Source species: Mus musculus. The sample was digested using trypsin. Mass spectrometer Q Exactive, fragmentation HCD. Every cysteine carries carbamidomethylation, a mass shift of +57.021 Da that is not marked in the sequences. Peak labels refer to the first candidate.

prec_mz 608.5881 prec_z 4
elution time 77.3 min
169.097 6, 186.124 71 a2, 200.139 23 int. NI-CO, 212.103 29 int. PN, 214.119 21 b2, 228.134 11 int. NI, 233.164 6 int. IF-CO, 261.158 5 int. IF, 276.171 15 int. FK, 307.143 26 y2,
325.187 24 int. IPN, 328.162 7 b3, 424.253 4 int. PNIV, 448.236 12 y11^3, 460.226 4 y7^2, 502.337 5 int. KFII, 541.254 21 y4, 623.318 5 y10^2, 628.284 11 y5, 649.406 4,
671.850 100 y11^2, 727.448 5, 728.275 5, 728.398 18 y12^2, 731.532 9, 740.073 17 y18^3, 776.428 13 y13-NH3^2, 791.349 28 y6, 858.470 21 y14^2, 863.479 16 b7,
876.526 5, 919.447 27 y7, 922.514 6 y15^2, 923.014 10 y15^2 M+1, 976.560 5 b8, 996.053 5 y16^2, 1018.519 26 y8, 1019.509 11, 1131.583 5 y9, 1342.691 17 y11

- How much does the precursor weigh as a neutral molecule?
  2430.323 Da = 4 × (m/z − 1.00728).

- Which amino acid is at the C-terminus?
  Residue: lysine (K).

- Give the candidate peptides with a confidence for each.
  * NVNIFKFIIPNIVKYSPHCK	almost certain, 99%

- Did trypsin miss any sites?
  2, namely after K6 and K14.